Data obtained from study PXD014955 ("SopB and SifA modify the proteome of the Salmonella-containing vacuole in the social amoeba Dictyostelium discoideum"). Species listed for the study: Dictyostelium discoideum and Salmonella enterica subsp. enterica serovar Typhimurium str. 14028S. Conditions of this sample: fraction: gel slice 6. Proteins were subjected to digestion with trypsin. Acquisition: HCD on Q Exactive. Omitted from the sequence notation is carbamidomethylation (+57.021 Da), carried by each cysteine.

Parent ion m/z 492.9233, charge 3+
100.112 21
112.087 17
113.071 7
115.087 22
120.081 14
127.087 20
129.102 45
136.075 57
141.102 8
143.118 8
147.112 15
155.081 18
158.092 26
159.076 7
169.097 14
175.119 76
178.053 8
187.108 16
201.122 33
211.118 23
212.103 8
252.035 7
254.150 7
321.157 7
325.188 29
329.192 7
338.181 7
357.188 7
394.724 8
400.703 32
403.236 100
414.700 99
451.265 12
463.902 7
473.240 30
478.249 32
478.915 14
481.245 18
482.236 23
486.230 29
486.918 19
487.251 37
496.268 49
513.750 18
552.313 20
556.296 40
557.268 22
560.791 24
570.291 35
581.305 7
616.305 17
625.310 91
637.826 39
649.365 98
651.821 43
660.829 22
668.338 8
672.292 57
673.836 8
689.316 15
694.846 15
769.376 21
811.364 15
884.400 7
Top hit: AREEADRPTIYR
ID confidence: firm
Competing matches: none found
PTMs: none
Theoretical neutral mass: 1475.7481 Da
Matched intensity: 64%
Bonds covered: 10 of 11
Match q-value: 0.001
Protein match: Proliferation-associated protein A (prlA, Q1ZXG4)
Position in protein: 241-252
Observed mass: 1475.748 Da
Order not shown by the fragments: A1-R2
Ion assignments:
112.09  immonium R-NH3
136.08  immonium Y
158.09  y1-NH3
175.12  y1
211.12  b2-NH3
321.16  y2-NH3
325.19  y5 2+
329.19  a3
338.18  y2
357.19  b3
394.72  y6-NH3 2+
403.24  y6 2+
414.70  b7 2+
451.27  y3
486.23  b4
486.92  p-H2O 3+
487.25  p-NH3 3+
496.27  y8 2+
513.75  b9 2+
552.31  y4
557.27  b5
560.79  y9 2+
570.29  b10 2+
616.31  y10-H2O 2+
625.31  y10 2+
649.37  y5
651.82  b11 2+
672.29  b6
694.85  y11-NH3 2+
811.36  b7-NH3